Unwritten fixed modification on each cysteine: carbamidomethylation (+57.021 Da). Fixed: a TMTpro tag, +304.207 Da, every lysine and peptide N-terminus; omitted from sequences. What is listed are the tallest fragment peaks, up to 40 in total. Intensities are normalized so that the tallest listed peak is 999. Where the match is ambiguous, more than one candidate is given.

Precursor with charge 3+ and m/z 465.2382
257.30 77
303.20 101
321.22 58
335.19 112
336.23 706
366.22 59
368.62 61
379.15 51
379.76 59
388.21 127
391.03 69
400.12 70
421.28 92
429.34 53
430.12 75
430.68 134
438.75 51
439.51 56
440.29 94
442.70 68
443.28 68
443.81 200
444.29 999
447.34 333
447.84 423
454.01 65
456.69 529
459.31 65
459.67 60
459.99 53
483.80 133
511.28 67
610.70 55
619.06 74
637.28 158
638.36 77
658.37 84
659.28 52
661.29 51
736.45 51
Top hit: GGSMVM[Oxidation]AHQR
Confidence in the match: firm
Next best: none
Molecular formula: C50[13C]7H97N17[15N]2O17S2 | Monoisotopic mass: 1392.6927 Da | Cleavages seen: 5 of 9 | From protein: Geranyl diphosphate 2-C-methyltransferase (KY5_0685, A0A291Q2F3) | Protein's organism: Streptomyces formicae
Annotated peaks:
637.28,b4+
303.20,y2+
440.29,y3+
658.37,y5+
638.36,b4+ isotope
511.28,y4+
736.45,b5+

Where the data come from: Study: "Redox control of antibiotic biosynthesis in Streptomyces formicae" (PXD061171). The sample was obtained from Streptomyces formicae. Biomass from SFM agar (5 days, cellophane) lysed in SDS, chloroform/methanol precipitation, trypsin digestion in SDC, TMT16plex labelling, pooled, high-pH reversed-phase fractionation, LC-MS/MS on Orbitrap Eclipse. Sample conditions: material: whole-cell biomass; medium: SFM agar; time: 5 days growth. The protein sample was treated with trypsin for digestion. The instrument in this experiment was Orbitrap Eclipse; ions were fragmented by CID. Fragment tolerance: 0.5 m/z.